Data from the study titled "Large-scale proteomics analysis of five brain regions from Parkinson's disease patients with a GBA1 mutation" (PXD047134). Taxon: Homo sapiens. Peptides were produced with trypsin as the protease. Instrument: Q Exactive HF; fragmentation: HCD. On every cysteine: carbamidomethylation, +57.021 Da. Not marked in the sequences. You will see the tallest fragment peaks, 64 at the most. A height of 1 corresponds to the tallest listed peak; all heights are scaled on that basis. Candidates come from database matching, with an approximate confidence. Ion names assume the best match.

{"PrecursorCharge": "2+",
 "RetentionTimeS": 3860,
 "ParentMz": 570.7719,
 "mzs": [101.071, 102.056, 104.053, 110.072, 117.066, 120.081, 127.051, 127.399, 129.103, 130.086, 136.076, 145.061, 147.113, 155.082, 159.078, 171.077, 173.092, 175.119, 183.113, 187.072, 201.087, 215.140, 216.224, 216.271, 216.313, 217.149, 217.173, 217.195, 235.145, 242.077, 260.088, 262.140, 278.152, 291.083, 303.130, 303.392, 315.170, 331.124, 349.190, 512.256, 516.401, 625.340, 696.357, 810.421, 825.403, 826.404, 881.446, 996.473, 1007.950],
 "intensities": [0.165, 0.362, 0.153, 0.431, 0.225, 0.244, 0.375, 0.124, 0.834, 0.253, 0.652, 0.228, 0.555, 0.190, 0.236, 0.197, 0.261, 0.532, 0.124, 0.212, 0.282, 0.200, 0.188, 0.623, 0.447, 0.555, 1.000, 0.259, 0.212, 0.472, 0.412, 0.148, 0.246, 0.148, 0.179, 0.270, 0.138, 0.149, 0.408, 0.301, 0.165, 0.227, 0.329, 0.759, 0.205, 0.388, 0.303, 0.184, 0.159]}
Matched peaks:
  147.113 y1 +K
  278.152 y2 +M
  349.190 y3 +A
  512.256 y4 +Y
  625.340 y5 +L
  810.421 y7 +GQ
  881.446 y8 +A
  996.473 y9 +D
  145.061 b2 +GS
  260.088 b3 +D
  331.124 b4 +A
  129.103 y1-H2O
  130.086 y1-NH3
  127.051 b2-H2O
  242.077 b3-H2O
  117.066 a2
  303.130 a4
  101.071 imm(Q)
  104.053 imm(M)
  136.076 imm(Y)
Call: GSDAGQLYAMK
Chance of being right: 99%
Mods: none
Molecular formula: C48H77N13O17S
Theoretical neutral mass: 1139.5281 Da
Precursor error: +1.0 ppm
Share of listed intensity explained: 45%
Backbone bonds with an ion: 8 of 10
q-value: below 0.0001
Observed mass: 1139.529 Da